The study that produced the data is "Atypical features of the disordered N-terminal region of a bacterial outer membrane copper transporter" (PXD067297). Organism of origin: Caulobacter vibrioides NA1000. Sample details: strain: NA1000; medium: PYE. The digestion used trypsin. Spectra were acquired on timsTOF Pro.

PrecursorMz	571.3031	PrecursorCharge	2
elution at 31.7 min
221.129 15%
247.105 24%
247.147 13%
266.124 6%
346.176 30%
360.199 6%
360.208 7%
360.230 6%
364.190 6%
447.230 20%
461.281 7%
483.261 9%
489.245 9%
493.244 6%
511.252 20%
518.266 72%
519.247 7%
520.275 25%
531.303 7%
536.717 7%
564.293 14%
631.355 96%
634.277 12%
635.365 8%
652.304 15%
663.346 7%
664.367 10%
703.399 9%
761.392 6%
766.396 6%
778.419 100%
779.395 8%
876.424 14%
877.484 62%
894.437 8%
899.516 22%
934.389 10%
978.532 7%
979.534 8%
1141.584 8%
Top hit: YTVFLASQGR
Reliability: 99%
Competing matches: none
Modified residues: none; Molecular formula: C52H80N14O15; Error: -1.0 ppm; Explained intensity: 66%; Bonds covered: 7 of 9; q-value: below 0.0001; From protein: Integral membrane protein (CCNA_00516, A0A0H3C5M9); Position in protein: 202-211; Protein's organism: Caulobacter vibrioides; Order not shown by the fragments: Q8-R10
Annotation:
247.105: b2-H2O
346.176: b3-H2O
360.199: y3
360.230: internal VFL
364.190: b3
447.230: y4
483.261: a4
493.244: b4-H2O
511.252: b4
518.266: y5
631.355: y6
761.392: y7-NH3
778.419: y7
877.484: y8
978.532: y9
979.534: y9 13C